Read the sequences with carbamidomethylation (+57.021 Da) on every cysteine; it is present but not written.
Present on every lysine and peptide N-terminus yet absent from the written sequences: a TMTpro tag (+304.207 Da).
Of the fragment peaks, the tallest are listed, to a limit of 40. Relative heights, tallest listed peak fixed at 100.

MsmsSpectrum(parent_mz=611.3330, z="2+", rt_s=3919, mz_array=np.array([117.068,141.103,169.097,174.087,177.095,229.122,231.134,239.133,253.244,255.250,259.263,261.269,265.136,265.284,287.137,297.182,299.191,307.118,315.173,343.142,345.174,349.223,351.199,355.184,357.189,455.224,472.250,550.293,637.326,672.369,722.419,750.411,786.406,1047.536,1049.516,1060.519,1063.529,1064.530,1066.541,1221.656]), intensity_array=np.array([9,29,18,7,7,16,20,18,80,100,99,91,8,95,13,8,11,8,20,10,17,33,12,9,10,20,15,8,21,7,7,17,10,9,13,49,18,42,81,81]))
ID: MNSLPAER (confidence 0.90)
Modifications: only the fixed ones | Calculated mass: 1220.6508 Da | Mass error: +0.5 ppm | Intensity explained: 19% | Cleavages seen: 5 of 7 | Observed mass: 1220.651 Da
Identified fragments: 287.137 -> y2-NH3; 357.189 -> y3-H2O; 455.224 -> y4-NH3; 472.250 -> y4; 550.293 -> b2; 637.326 -> b3; 672.369 -> y6; 722.419 -> a4; 750.411 -> b4; 786.406 -> y7; 1047.536 -> b7; 1221.656 -> parent

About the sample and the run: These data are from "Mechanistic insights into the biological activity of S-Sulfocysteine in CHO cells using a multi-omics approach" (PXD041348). Source species: Cricetulus griseus. Sample details: run type: fraction series; strain: CHO-K1 GS; material: cells; extract: tryptic peptides, high pH reversed-phase fraction; fraction: fraction 2. The protein sample was treated with trypsin for digestion. Source instrument: timsTOF Pro.